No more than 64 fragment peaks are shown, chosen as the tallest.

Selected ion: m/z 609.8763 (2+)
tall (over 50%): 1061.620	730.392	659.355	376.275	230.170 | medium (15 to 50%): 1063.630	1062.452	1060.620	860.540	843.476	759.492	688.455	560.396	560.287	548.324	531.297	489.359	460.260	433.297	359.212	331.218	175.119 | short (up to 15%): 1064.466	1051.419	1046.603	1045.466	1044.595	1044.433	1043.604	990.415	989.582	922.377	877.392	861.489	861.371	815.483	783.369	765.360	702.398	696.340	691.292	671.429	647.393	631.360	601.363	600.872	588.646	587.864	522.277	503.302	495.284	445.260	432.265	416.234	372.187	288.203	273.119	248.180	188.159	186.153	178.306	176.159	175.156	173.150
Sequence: [+229.1629]-ETAQALK[+229.1629]
Probability: 65%
Not ruled out: [+229.1629]-ETAQAIK[+229.1629], probability 30%
Leucine and isoleucine cannot be told apart here.
Measured neutral mass: 1217.738 Da
Fragment assignments for the leading candidate: 230.170 is whole tag, 331.218 is a1, 359.212 is b1, 372.187 is internal TAQA, 376.275 is y1, 432.265 is a2, 460.260 is b2, 489.359 is y2, 503.302 is a3, 531.297 is b3, 560.396 is y3, 600.872 is precursor-H2O^2, 601.363 is precursor-NH3^2, 631.360 is a4, 659.355 is b4, 671.429 is y4-NH3, 688.455 is y4, 702.398 is a5, 730.392 is b5, 759.492 is y5, 815.483 is a6, 843.476 is b6, 860.540 is y6
Apparently also in the isolation window: [+229.1629]-EYSSSFDR, 2+, precursor 610.29. Ions: 175.119 is y1, 522.277 is b2, 696.340 is b4, 783.369 is b5, 861.371 is y7, 1045.466 is b7

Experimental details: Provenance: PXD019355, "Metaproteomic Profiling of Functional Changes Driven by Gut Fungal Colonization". Taxon: Mus musculus. Conditions of this sample: material: jejunal tissue. Proteolysis: trypsin. Acquired on Orbitrap Fusion Lumos with HCD.